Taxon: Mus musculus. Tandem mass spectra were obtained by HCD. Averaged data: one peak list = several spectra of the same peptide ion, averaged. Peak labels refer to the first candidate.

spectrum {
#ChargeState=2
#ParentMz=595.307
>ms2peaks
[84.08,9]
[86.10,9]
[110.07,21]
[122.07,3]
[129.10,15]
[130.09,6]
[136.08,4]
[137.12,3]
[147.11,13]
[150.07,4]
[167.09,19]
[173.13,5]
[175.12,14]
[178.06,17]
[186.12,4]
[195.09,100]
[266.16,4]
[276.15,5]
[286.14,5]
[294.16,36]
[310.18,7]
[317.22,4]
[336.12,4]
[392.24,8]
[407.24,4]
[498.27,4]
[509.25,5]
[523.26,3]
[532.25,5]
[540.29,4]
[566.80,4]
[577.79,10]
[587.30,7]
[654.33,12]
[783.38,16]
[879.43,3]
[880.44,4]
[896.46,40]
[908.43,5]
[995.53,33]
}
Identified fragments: 175.12 y1, 540.29 y4, 654.33 y5, 783.38 y6, 896.46 y7, 995.53 y8, 498.27 y8^2+, 566.80 y9^2+, 195.09 b2, 294.16 b3, 407.24 b4, 523.26 y4-17, 879.43 y7-17, 276.15 b3-18, 167.09 a2, 266.16 a3, 86.10 imm(L/I), 110.07 imm(H)
Top candidate: GHVLENHVER
Confidence: 0.99
Modified residues: none
Molecular formula: C50H80N18O16
Matched intensity: 69%
Organism: Mus musculus